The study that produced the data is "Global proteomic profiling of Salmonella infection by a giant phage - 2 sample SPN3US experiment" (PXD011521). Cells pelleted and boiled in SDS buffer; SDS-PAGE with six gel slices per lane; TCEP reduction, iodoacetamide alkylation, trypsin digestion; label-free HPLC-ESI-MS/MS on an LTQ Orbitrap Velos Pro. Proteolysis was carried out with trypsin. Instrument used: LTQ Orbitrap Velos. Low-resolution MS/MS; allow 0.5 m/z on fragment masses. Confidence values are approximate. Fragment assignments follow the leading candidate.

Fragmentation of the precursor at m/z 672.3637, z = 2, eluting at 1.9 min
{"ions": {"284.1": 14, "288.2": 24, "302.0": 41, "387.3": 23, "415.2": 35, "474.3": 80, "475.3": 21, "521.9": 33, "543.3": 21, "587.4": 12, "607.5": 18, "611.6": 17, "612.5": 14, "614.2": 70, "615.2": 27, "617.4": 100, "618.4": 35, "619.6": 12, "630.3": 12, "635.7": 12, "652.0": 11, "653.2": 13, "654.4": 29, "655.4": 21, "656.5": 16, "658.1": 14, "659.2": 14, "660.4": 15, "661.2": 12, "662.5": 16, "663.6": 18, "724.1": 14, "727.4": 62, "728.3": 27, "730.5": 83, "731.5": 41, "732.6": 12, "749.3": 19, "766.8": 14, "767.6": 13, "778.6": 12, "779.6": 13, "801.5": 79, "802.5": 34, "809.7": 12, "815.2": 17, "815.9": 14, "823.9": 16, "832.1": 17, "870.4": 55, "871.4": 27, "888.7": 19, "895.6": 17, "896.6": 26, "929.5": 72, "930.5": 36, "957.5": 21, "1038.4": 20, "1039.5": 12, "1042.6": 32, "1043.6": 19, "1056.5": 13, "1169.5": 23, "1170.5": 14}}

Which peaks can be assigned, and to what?
284.1 b2-H2O, 288.2 y2, 302.0 b2, 387.3 y3, 415.2 b3, 474.3 y4, 475.3 y4 13C, 521.9 y9(2+), 543.3 b4, 614.2 b5, 615.2 b5 13C, 617.4 y5, 618.4 y5 13C, 663.6 precursor-H2O(2+), 727.4 b6, 728.3 b6 13C, 730.5 y6, 731.5 y6 13C, 801.5 y7, 802.5 y7 13C, 870.4 b7, 871.4 b7 13C, 929.5 y8, 930.5 y8 13C, 957.5 b8, 1038.4 b9-H2O, 1042.6 y9, 1043.6 y9 13C, 1056.5 b9, 1169.5 b10, 1170.5 b10 13C

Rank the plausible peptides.
DWLQAIE(me)SVIR 0.90

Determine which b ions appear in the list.
b2, b3, b4, b5, b6, b7, b8, b9 and b10.

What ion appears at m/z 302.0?
m/z 302.0 = b2; the first 2 residues (DW), charge 1+.

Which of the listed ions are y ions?
y2, y3, y4, y5, y6, y7, y8 and y9.